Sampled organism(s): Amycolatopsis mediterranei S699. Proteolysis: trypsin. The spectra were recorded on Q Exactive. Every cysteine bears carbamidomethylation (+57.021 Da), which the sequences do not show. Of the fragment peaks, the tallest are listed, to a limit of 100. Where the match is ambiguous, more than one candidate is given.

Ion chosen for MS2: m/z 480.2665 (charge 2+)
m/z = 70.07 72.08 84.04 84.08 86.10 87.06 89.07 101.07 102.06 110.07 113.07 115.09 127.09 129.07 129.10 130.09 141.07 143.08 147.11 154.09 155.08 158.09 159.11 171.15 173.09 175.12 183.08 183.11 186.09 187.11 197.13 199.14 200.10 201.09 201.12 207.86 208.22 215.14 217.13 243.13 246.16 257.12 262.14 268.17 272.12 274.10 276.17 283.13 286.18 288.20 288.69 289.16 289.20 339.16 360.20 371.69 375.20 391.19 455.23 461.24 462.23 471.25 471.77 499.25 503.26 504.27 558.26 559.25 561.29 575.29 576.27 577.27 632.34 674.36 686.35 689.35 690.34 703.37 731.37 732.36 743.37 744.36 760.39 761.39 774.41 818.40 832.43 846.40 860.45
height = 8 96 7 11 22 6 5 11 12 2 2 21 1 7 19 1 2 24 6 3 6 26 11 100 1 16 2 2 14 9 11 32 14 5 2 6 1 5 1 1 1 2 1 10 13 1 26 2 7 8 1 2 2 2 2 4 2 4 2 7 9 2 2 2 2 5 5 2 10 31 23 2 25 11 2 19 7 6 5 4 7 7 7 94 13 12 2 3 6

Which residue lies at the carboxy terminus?
The residue is arginine (R).

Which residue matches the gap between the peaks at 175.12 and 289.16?
They sit 114.04 apart, and that matches asparagine (N) (residue mass 114.04).

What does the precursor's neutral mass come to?
958.518 Da, calculated as (m/z − 1.00728) × 2.

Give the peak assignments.
mz,ion
175.12,y1
289.16,y2
360.20,y3
461.24,y4
575.29,y5
674.36,y6
761.39,y7
860.45,y8
199.14,b2
286.18,b3
158.09,y1-NH3
558.26,y5-NH3
743.37,y7-H2O
744.36,y7-NH3
268.17,b3-H2O
171.15,a2
155.08,int. TA-H2O
159.11,int. VS-CO
173.09,int. TA
186.09,int. AN
187.11,int. VS
72.08,immonium V
87.06,immonium N

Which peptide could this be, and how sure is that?
VVSVNTANR
Confidence: confident, 99%
Probably co-isolated: AAELNADTR/2 at m/z 480.74, with b2 143.08, b3 272.12, y2 276.17, y3 391.19, y4 462.23, b5 499.25, y5 576.27, y6 689.35, y7 818.40